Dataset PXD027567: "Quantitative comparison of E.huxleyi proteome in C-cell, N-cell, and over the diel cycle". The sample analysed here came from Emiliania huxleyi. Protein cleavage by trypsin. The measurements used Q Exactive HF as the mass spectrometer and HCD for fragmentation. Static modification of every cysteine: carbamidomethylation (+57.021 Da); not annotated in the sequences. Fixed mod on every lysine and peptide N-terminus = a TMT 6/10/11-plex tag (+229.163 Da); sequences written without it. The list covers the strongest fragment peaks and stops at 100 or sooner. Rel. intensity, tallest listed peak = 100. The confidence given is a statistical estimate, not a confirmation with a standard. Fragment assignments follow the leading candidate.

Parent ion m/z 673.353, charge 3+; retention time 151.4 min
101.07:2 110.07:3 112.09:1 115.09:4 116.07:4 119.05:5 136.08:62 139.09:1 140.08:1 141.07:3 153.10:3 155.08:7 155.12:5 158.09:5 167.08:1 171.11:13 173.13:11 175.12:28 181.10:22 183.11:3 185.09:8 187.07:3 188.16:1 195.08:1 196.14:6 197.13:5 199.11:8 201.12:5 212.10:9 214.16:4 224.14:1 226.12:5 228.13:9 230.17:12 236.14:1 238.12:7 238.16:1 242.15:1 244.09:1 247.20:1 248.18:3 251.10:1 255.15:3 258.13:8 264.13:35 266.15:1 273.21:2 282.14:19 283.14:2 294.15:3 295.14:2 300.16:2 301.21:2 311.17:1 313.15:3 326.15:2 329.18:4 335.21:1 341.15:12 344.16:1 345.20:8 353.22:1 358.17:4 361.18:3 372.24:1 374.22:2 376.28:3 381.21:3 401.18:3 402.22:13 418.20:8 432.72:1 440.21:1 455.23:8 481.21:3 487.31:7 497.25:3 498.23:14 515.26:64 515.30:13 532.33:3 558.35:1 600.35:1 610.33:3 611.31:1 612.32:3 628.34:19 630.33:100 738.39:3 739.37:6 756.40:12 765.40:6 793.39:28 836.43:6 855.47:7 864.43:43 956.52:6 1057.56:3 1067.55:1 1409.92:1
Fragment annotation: y1 175.12, y3 361.18, y3(2+) 181.10, y4 418.20, y5 515.26, y5(2+) 258.13, y6 628.34, y7 756.40, y8 855.47, y9 956.52, y10 1057.56, b1 345.20, b2 402.22, b3 515.30, b4 630.33, b5 793.39, b6 864.43, y1-NH3 158.09, y3-NH3 344.16, y4-NH3 401.18, y5-H2O 497.25, y5-NH3 498.23, y6-H2O 610.33, y6-NH3 611.31, y7-H2O 738.39, y7-NH3 739.37, b4-H2O 612.32, a2 374.22, a3 487.31, a5 765.40, a6 836.43, int(PG) 155.08, int(GI) 171.11, int(TV-CO) 173.13, int(TV-H2O) 183.11, int(GE) 187.07, int(PT) 199.11, int(TV) 201.12, int(PGG) 212.10, int(QL-CO) 214.16, int(VQ) 228.13, int(QL) 242.15, int(GGE) 244.09, int(PTT-H2O) 282.14, int(PTT) 300.16, int(TVQ-H2O) 311.17, int(TVQ) 329.18, int(PGGE) 341.15, immonium Q 101.07, immonium R-NH3 112.09, immonium Y 136.08, cleaved tag 230.17
Possible identities:
#1 DGIDYAPTTVQLPGGER [secure]
Mods: only the fixed ones | Formula: C85[13C]4H141N22[15N]O30 | Calculated monoisotopic mass: 2017.0319 Da | Intensity explained: 80% | Cleavages seen: 15 of 16 | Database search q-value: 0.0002 | Source protein: Oxygen-evolving enhancer protein 1 of photosystem II (PSBO_2, R1D369) | Residues: 164-180 | Measured neutral mass: 2017.037 Da | Order not shown by the fragments: G15-E16